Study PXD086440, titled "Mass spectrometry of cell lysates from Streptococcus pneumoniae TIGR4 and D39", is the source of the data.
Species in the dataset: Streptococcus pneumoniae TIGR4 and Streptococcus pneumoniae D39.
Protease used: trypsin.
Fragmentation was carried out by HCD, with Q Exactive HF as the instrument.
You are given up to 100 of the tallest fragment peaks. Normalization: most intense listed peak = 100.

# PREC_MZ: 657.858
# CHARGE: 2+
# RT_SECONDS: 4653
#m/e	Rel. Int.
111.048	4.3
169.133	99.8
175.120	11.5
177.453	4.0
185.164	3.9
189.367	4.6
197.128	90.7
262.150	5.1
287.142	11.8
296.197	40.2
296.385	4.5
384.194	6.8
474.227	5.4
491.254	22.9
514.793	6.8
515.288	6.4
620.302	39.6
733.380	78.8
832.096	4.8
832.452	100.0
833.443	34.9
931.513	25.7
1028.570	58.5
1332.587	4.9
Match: [Acetyl]-MIPVVIEQTSR, probability 99%
Mods: acetylation on the N-terminus; Molecular formula: C57H99N15O18S; Theoretical neutral mass: 1313.7013 Da; Intensity explained: 89%
Peak assignments:
m/z 175.120: y1
m/z 262.150: y2
m/z 491.254: y4
m/z 620.302: y5
m/z 733.380: y6
m/z 832.452: y7
m/z 931.513: y8
m/z 1028.570: y9
m/z 514.793: y9^2+
m/z 287.142: b2
m/z 384.194: b3
m/z 474.227: y4-NH3
m/z 169.133: int PV-CO
m/z 197.128: int PV
m/z 296.197: int PVV